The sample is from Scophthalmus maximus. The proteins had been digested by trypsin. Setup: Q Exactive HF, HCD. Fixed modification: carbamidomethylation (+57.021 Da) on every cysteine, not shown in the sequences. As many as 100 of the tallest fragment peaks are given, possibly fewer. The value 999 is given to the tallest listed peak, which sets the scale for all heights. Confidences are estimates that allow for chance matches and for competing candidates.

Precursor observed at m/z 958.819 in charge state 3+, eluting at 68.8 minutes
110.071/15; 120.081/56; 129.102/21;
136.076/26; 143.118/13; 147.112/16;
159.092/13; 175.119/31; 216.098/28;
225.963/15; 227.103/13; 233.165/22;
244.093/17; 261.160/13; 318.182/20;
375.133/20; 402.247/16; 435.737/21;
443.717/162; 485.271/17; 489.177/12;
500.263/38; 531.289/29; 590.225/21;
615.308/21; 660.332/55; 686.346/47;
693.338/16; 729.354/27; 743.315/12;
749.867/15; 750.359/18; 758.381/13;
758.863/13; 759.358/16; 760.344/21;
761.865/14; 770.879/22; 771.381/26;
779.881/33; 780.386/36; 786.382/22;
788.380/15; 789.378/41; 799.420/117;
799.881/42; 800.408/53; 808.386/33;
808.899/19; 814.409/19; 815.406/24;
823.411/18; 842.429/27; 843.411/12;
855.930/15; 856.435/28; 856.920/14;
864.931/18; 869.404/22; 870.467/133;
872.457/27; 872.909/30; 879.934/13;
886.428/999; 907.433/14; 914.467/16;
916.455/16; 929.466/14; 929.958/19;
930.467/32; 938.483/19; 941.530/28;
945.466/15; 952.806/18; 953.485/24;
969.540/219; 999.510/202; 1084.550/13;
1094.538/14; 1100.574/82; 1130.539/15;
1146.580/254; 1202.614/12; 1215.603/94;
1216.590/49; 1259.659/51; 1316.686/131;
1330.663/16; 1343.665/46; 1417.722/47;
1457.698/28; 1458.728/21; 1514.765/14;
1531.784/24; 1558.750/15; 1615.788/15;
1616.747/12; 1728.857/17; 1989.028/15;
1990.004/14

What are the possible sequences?
TIRDEALAVMDQNTGLFIPEEENLR
Confidence: 0.99

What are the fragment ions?
- imm. F, 120.081
- y1+, 175.119
- internal-NT, 216.098
- internal-PE, 227.103
- internal-LF-CO, 233.165
- internal-DQ, 244.093
- internal-LF, 261.160
- internal-GLF, 318.182
- internal-MDQ, 375.133
- y3+, 402.247
- b8++, 435.737
- y7++, 443.717
- b9++, 485.271
- internal-MDQN, 489.177
- y8++, 500.263
- y4+, 531.289
- b5+, 615.308
- y5+, 660.332
- b6+, 686.346
- b13++, 729.354
- b14-H2O++, 770.879
- b14-NH3++, 771.381
- b14++, 779.881
- b14++ isotope, 780.386
- y6+, 789.378
- b7+, 799.420
- b15-NH3++, 799.881
- b15++, 808.386
- b16-H2O++, 855.930
- b16-NH3++, 856.435
- b16++, 864.931
- y7-NH3+, 869.404
- b8+, 870.467
- y7+, 886.428
- b17-H2O++, 929.466
- b17-NH3++, 929.958
- b17-NH3++ isotope, 930.467
- b17++, 938.483
- precursor-H2O+++, 952.806
- b9+, 969.540
- y8+, 999.510
- b10+, 1100.574
- y9+, 1146.580
- b11+, 1215.603
- y10+, 1259.659
- y11+, 1316.686
- y23++, 1330.663
- b12+, 1343.665
- y12+, 1417.722
- b13+, 1457.698
- y13-NH3+, 1514.765
- y13+, 1531.784
- b14+, 1558.750
- b15+, 1615.788
- b16+, 1728.857
- b18+, 1989.028

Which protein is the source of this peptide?
Aspartyl/asparaginyl beta-hydroxylase-like (LOC118290937, A0A8D3D792), residues 871 to 895.

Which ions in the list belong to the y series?
y1, y3, y4, y5, y6, y7, y8, y9, y10, y11, y12, y13 and y23.

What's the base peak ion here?
What appears at m/z 886.428 is y7+, namely the last 7 residues (PEEENLR), charge 1+.

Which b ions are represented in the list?
b5, b6, b7, b8, b9, b10, b11, b12, b13, b14, b15, b16, b17 and b18.